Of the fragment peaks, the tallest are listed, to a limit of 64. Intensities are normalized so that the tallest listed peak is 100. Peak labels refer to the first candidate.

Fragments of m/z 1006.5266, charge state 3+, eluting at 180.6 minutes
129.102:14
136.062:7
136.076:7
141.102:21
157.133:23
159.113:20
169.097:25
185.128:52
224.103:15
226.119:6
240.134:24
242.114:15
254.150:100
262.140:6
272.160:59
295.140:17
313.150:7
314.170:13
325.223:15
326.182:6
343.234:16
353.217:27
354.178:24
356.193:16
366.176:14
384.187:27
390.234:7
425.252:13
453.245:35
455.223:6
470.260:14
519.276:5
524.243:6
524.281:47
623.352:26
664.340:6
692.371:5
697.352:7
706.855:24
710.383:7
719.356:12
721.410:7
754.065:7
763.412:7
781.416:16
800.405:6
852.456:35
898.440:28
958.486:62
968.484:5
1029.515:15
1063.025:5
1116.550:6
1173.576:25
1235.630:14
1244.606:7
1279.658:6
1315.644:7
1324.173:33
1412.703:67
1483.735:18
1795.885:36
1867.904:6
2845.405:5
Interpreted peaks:
  262.140 y_2
  390.234 y_3
  519.276 y_4
  719.356 y_6
  958.486 y_9
  1029.515 y_10
  1116.550 y_11
  1173.576 y_12
  1244.606 y_13
  1315.644 y_14
  1412.703 y_15
  706.855 y_15^2+
  1483.735 y_16
  1795.885 y_20
  898.440 y_20^2+
  1324.173 y_31^2+
  185.128 b_2
  272.160 b_3
  254.150 b_3-H2O
  353.217 b_4-H2O
  157.133 a_2
  141.102 PA-CO internal
  169.097 PA internal
  224.103 PGS-H2O internal
  226.119 PAG internal
  240.134 AAP internal
  242.114 PGS internal
  313.150 APGS internal
  354.178 PAGGA internal
  384.187 PGSAA internal
  453.245 PAGGAV internal
  455.223 PAAGSA internal
Best hit: LASVPAGGAVAVSAAPGSAAPAAGSAPAAAEEKKD
Confidence: probable
Mods: none | Monoisotopic mass: 3016.5465 Da | Mass error: +3.8 ppm | Protein: Large ribosomal subunit protein P2 (RPLP2, P05387) | Organism: Homo sapiens | Order taken from the database: L1-A2, P5-A15, P16-A19, P27-A29, A30-E31, K34-D35

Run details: Sample origin: Homo sapiens. The data were collected using HCD fragmentation.